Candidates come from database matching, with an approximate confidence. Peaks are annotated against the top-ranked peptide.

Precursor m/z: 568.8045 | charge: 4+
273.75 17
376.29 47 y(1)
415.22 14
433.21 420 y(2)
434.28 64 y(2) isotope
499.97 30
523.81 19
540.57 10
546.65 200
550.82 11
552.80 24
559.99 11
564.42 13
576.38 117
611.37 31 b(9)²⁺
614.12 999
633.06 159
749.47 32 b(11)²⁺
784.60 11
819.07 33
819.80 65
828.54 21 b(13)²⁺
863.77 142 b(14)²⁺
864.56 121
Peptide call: (+229.16)-DSGRDYVAQFEASALGK(+229.16) [very strong, 99%]
PTMs: a TMT 6/10/11-plex tag on the N-terminus and a TMT 6/10/11-plex tag on K17
Elemental formula: C94[13C]8H160N24[15N]2O32
Calculated monoisotopic mass: 2271.1901 Da
Error: -0.5 ppm
Cleavages seen: 6 of 16
Species: Bos taurus

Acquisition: In terms of species, the sample is from Mus musculus. Digestion: trypsin. Fragmentation method: CID. Fragment m/z values are accurate only to about 0.5.